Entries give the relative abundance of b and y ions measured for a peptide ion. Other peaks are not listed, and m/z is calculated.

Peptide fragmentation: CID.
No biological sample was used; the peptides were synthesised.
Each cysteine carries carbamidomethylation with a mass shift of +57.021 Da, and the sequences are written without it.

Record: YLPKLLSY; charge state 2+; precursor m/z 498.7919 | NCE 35
```text
(720.429 100) "y6",
(277.155 38) "b2",
(360.718 26) "y6^2",
(182.081 6) "y1",
(815.503 5) "b7",
(728.471 4) "b6",
(269.113 3) "y2",
(408.255 1) "b7^2",
(417.260 1) "y7^2"
```

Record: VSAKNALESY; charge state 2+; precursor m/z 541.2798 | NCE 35
```text
(813.446 100) "b8",
(269.113 62) "y2",
(450.743 48) "b9^2",
(684.404 43) "b7",
(900.479 31) "b9",
(182.081 25) "y1",
(398.156 15) "y3",
(895.452 15) "y8",
(511.240 12) "y4",
(571.320 10) "b6",
(407.227 8) "b8^2",
(187.108 5) "b2",
(250.645 5) "b5^2",
(982.484 5) "y9",
(386.240 4) "b4",
(491.746 4) "y9^2",
(696.320 4) "y6",
(824.415 4) "y7",
(500.283 3) "b5",
(448.230 2) "y8^2",
(582.277 2) "y5",
(342.706 1) "b7^2"
```

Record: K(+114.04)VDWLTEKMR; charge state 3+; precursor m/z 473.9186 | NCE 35
```text
(539.771 100) "y8^2",
(589.305 47) "y9^2",
(482.258 43) "y7^2",
(664.345 41) "y5",
(457.241 36) "b3",
(434.254 23) "y3",
(563.297 23) "y4",
(332.676 18) "y5^2",
(342.214 18) "b2",
(389.218 12) "y6^2",
(306.159 11) "y2",
(643.320 11) "b4",
(493.751 8) "b7^2",
(756.404 8) "b5",
(175.119 7) "y1",
(217.631 6) "y3^2",
(429.229 5) "b6^2",
(777.429 5) "y6",
(623.318 4) "b9^2",
(282.152 3) "y4^2",
(557.798 3) "b8^2",
(963.508 3) "y7",
(378.706 2) "b5^2",
(986.494 2) "b7",
(229.124 1) "b3^2",
(322.164 1) "b4^2"
```

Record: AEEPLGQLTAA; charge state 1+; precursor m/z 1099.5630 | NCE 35
```text
(1010.515 100) "b10",
(939.478 40) "b9",
(838.430 38) "b8",
(770.441 35) "y8",
(725.346 17) "b7",
(899.483 15) "y9",
(503.282 3) "y5",
(560.304 3) "y6",
(597.288 3) "b6",
(540.266 1) "b5"
```

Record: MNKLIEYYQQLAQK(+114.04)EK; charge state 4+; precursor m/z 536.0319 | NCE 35
```text
(670.693 100) "y15^3",
(717.389 65) "y5",
(646.352 51) "y4",
(656.324 48) "b10^2",
(706.862 41) "y10^2",
(771.383 28) "y11^2",
(518.293 27) "y3",
(625.330 24) "y9^2",
(600.354 19) "b5",
(471.577 18) "y10^3",
(632.679 17) "y14^3",
(712.866 16) "b11^2",
(359.198 12) "y5^2",
(514.591 11) "y11^3",
(830.473 10) "y6",
(415.740 9) "y6^2",
(592.294 9) "b9^2",
(729.396 9) "b6",
(479.769 8) "y7^2",
(365.202 7) "b6^2",
(487.270 7) "b4",
(892.460 6) "b7",
(276.155 5) "y2",
(374.186 5) "b3",
(417.223 5) "y9^3",
(446.733 5) "b7^2",
(589.981 5) "y13^3",
(665.672 5) "b15^3",
(622.657 4) "b14^3",
(812.414 4) "b13^2",
(239.801 3) "y5^3",
(246.091 3) "b2",
(323.680 3) "y4^2",
(528.265 3) "b8^2",
(543.799 3) "y8^2",
(748.384 3) "b12^2",
(827.925 3) "y12^2",
(884.467 3) "y13^2",
(958.532 3) "y7",
(277.496 2) "y6^3",
(300.681 2) "b5^2",
(552.286 2) "y12^3",
(933.483 1) "b14^2",
(1055.523 1) "b8"
```